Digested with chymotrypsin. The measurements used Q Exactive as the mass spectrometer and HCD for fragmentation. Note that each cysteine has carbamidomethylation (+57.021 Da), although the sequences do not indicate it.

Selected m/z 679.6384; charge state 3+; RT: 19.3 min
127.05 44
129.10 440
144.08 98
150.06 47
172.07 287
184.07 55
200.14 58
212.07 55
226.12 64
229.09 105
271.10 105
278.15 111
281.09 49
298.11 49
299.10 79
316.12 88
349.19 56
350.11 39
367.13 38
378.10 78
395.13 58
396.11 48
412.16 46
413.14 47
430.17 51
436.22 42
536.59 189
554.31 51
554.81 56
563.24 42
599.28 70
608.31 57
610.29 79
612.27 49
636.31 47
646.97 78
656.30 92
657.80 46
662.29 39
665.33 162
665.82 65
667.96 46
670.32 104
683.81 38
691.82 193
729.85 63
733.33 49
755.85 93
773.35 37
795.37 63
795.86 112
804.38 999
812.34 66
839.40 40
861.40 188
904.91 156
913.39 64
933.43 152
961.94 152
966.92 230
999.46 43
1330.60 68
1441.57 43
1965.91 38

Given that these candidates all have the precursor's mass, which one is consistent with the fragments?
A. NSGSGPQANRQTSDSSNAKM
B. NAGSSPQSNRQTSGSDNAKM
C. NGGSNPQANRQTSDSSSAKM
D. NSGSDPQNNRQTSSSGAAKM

Option C, NGGSNPQANRQTSDSSSAKM.

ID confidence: 99%
Fragment matches: 144.08 a2, 150.06 y1, 172.07 b2, 200.14 int AK, 212.07 b3-NH3, 226.12 int PQ, 229.09 b3, 278.15 y2, 298.11 b4-H2O, 299.10 b4-NH3, 316.12 b4, 349.19 y3, 412.16 b5-H2O, 413.14 b5-NH3, 430.17 b5, 436.22 y4, 599.28 y11²⁺, 610.29 y6, 656.30 y12²⁺, 691.82 y13²⁺, 755.85 y14²⁺, 795.37 y15-H2O²⁺, 795.86 y15-NH3²⁺, 804.38 y15²⁺, 812.34 y8, 861.40 y16²⁺, 904.91 y17²⁺, 913.39 y9, 933.43 y18²⁺, 961.94 y19²⁺